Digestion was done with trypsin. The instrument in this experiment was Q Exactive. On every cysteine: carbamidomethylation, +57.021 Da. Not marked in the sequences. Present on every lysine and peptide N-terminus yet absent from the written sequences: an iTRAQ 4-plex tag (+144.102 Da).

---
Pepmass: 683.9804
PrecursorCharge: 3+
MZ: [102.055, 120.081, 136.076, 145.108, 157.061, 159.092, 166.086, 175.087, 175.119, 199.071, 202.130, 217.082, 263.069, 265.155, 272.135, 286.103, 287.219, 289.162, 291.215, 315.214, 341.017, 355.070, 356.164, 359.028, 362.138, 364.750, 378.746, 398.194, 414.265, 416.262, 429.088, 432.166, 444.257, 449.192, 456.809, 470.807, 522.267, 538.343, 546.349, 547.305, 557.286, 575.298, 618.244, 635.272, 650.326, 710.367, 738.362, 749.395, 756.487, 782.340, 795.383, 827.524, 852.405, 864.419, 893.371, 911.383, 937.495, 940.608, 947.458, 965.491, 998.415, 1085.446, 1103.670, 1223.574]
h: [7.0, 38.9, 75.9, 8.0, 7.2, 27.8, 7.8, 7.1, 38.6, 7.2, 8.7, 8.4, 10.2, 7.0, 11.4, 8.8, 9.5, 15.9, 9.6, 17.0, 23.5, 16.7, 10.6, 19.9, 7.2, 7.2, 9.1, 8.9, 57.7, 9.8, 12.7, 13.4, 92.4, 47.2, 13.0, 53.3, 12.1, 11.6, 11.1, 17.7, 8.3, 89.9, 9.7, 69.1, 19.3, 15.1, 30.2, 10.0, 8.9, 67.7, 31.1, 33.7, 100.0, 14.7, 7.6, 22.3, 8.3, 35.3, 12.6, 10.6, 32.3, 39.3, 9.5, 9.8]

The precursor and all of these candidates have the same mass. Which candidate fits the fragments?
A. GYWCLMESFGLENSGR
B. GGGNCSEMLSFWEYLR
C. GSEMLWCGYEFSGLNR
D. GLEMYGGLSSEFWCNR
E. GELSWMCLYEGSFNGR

D, i.e. GLEMYGGLSSEFWCNR. b and y ions matched to peaks: 2 for A, 3 for B, 3 for C, 16 for D and 3 for E.

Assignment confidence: high, 99%
Explained peaks: 102.055 is immonium E; 120.081 is immonium F; 136.076 is immonium Y; 145.108 is cleaved tag; 159.092 is immonium W; 175.119 is y1; 199.071 is internal-SE-H2O; 202.130 is b1; 217.082 is internal-SE; 272.135 is y2-NH3; 287.219 is a2; 289.162 is y2; 315.214 is b2; 416.262 is a3; 432.166 is y3-NH3; 444.257 is b3; 449.192 is y3; 547.305 is a4; 557.286 is b4-H2O; 575.298 is b4; 618.244 is y4-NH3; 635.272 is y4; 710.367 is a5; 738.362 is b5; 782.340 is y5; 795.383 is b6; 852.405 is b7; 893.371 is y6-H2O; 911.383 is y6; 937.495 is a8; 965.491 is b8; 998.415 is y7; 1085.446 is y8